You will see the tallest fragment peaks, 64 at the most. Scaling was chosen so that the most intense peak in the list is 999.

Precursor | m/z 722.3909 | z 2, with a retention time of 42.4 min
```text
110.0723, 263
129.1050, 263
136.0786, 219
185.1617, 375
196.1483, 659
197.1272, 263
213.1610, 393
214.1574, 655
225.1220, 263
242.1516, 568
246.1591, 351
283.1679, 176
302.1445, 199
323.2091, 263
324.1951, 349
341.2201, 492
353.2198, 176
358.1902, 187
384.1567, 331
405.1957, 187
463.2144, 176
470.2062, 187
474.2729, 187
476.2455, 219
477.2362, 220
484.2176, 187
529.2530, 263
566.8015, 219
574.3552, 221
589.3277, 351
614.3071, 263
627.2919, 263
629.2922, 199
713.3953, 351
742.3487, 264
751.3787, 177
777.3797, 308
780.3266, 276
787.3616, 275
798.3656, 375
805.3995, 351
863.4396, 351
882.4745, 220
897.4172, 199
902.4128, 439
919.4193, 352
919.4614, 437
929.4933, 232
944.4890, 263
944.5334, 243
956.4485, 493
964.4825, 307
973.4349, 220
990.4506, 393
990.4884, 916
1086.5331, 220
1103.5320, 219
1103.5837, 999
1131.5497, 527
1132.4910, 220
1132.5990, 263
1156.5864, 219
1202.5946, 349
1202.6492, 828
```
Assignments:
a2: 214.1574
b2-NH3: 225.1220
b2: 242.1516
y2: 246.1591
b3-H2O: 323.2091
b3-NH3: 324.1951
b3: 341.2201
y4: 476.2455
y5: 589.3277
precursor-H2O^2+: 713.3953
y7: 805.3995
y8-NH3: 902.4128
y8: 919.4614
y9: 990.4884
y10-NH3: 1086.5331
y10: 1103.5837
y11: 1202.6492
Best hit: QLVLANSELTEAR, confident
Modified residues: none
Molecular formula: C61H106N18O22
Calculated monoisotopic mass: 1442.7729 Da
Mass error: -3.9 ppm
Explained intensity: 39%
Bonds covered: 8 of 12
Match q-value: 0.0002
Observed mass: 1442.767 Da

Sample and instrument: The sample derives from Mus musculus. Experimental condition: material: testis; genotype: PRSS37-EGFP knock-in heterozygous; extract: anti-GFP immunoprecipitation. enzyme=trypsin. Acquisition was done on TripleTOF 5600.